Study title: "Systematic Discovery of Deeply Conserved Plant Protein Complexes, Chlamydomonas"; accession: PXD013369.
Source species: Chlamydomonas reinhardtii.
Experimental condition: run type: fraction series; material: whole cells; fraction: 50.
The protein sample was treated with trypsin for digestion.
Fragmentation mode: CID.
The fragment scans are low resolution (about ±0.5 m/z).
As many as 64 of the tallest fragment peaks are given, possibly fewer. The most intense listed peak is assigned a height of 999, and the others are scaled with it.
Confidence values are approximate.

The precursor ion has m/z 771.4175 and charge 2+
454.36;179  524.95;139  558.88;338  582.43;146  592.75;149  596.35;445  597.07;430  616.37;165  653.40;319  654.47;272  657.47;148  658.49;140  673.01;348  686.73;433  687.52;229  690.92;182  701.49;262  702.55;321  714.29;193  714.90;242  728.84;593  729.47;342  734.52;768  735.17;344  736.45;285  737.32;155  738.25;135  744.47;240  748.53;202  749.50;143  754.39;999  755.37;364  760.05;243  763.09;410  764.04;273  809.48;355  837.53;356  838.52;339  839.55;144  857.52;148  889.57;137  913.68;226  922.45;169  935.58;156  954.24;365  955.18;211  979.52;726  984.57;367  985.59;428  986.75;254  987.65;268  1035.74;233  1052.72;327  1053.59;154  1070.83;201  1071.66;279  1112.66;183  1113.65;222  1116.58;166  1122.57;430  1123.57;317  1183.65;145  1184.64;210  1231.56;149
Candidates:
- AVGMAQFALAQGIHK	confident, 99%
Modifications: none
Chemical formula: C69H112N20O18S
Mass error: +1.3 ppm
Intensity explained: 12%
Bonds covered: 8 of 14
Order not shown by the fragments: A1-V2, G3-M4, A8-L9, G12-K15
Ion assignments:
y4 454.36
y5 582.43
y6 653.40
y13(2+) 686.73
y8 837.53
b9 889.57
y9 984.57
y10 1112.66
y11 1183.65